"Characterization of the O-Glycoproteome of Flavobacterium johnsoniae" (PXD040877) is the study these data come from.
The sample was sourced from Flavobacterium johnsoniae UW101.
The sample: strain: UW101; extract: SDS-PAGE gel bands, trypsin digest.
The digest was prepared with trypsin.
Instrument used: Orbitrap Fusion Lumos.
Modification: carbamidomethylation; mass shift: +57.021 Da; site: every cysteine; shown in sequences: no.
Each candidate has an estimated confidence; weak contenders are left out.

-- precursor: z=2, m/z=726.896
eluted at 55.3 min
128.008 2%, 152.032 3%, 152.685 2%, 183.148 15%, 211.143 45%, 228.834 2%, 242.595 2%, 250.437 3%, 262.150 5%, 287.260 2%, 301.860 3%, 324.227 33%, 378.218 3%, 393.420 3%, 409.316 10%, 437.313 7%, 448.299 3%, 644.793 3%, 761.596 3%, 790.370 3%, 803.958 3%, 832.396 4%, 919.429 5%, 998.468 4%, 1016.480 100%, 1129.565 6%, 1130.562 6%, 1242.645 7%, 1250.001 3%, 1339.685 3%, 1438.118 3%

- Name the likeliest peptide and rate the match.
  * IPLIPSFFFESR: 0.99

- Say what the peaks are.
  183.148: a2 | 211.143: b2 | 262.150: y2 | 324.227: b3 | 409.316: a4 | 437.313: b4 | 832.396: y6 | 919.429: y7 | 998.468: y8-H2O | 1016.480: y8 | 1129.565: y9 | 1130.562: y9+i | 1242.645: y10